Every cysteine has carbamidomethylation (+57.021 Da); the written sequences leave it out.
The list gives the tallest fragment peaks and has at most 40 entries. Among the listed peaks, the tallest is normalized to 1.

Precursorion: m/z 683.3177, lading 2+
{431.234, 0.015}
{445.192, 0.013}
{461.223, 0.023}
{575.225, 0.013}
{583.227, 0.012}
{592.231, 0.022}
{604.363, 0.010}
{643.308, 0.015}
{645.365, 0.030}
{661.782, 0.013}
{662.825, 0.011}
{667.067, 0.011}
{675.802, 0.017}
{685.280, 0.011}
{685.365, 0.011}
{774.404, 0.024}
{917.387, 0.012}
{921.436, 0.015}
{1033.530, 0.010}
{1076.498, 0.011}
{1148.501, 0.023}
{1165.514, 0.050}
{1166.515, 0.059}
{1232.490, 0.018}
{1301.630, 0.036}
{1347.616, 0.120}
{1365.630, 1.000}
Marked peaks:
  431.234 y3
  645.365 y4
  774.404 y5
  921.436 y6
  461.223 y6++
  1165.514 y8
  445.192 b4
  592.231 b5
  1148.501 y8-NH3
  917.387 b7-H2O
  1365.630 precursor
  1166.515 y8 13C
ID: SLDEM[+15.9949]EK[+86.0368]QQR
Posterior probability: 40%
Alternatives: -

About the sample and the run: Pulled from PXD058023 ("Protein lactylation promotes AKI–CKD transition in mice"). Sample species: Mus musculus. Protease: trypsin. Which instrument? timsTOF Pro. Fragment peaks have been charge-reduced to 1+ wherever their charge could be determined.